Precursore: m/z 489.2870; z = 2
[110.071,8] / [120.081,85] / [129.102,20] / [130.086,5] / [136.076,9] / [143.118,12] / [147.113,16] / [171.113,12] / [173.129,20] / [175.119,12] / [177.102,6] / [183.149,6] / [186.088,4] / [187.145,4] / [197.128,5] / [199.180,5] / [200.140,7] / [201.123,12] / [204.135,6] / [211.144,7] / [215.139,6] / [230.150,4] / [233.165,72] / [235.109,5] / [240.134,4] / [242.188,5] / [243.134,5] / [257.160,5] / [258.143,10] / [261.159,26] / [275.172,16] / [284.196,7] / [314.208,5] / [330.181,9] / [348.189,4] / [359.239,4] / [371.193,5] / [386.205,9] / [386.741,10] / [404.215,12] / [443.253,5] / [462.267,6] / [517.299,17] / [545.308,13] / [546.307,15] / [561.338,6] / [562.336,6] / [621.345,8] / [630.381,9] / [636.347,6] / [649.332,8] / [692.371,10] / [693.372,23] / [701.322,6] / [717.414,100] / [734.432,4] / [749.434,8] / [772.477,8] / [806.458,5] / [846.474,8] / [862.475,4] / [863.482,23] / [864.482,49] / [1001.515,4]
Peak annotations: 147.113 y1 +K, 275.172 y2 +Q, 404.215 y3 +E, 517.299 y4 +L, 630.381 y5 +I, 717.414 y6 +S, 864.482 y7 +F, 261.159 b2 +IF, 348.189 b3 +S, 129.102 y1-H2O, 130.086 y1-NH3, 257.160 y2-H2O, 258.143 y2-NH3, 386.205 y3-H2O, 846.474 y7-H2O, 330.181 b3-H2O, 233.165 a2, 173.129 SI-CO internal, 201.123 SI internal, 215.139 LE-CO internal, 235.109 FS internal, 243.134 LE internal, 314.208 SIL internal, 371.193 LEQ internal, 443.253 SILE internal, 120.081 Imm-F
Possible sequences:
1. IFSILEQK | 99%
Elemental formula: C46H76N10O13; Theoretical neutral mass: 976.5593 Da; Bond coverage: 7 of 7; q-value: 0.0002; Observed mass: 976.559 Da; Residues whose order the peaks leave open: none

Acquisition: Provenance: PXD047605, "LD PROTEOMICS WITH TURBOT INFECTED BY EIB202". Source species: Scophthalmus maximus. Experimental condition: material: liver lipid droplets; time: 48 hours post-injection; treatment: PBS injection (control). enzyme=trypsin. Tandem mass spectra were obtained on Q Exactive HF by means of HCD fragmentation.